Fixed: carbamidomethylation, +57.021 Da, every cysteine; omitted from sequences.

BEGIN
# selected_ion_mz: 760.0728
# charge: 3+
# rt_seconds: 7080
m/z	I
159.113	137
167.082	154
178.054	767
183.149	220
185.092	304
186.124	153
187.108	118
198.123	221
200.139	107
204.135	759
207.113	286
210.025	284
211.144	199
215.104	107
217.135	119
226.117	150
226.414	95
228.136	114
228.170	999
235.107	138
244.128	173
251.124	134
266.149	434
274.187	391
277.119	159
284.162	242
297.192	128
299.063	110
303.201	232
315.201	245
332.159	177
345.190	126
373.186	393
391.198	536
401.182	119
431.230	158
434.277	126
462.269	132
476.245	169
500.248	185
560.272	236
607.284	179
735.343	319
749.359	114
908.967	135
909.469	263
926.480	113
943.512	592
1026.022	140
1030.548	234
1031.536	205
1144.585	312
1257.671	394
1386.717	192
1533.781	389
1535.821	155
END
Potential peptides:
1. VKSFPSVFELNSPSRWNVGK (high)
Intensity explained: 52%
Cleavages seen: 11 of 19
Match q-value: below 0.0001
Protein: Uncharacterized protein (LtaPh_3008400, A0A640KT07)
Position in protein: 120-139
Measured neutral mass: 2277.197 Da
Order not shown by the fragments: V1-K2, P5-V7, P13-N17, G19-K20
Ions assigned:
186.124: y2-H2O
187.108: y2-NH3
204.135: y2
211.144: b2-NH3
228.170: b2
266.149: int(PSV-H2O)
284.162: int(PSV)
297.192: b3-H2O
303.201: y3
315.201: b3
332.159: int(SFP)
431.230: int(FPSV)
434.277: a4
462.269: b4
560.272: int(PSVFE)
908.967: y16++
909.469: y16++ isotope
926.480: y8-NH3
943.512: y8
1026.022: y18++
1030.548: y9
1144.585: y10
1257.671: y11
1386.717: y12
1533.781: y13

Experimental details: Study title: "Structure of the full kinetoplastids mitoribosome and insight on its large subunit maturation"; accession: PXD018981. Species listed for the study: Leishmania tarentolae and Trypanosoma cruzi cruzi. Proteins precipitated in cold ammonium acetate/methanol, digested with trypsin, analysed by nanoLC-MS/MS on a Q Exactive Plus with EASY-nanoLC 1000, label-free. Proteins were digested with trypsin. The fragments were produced by HCD.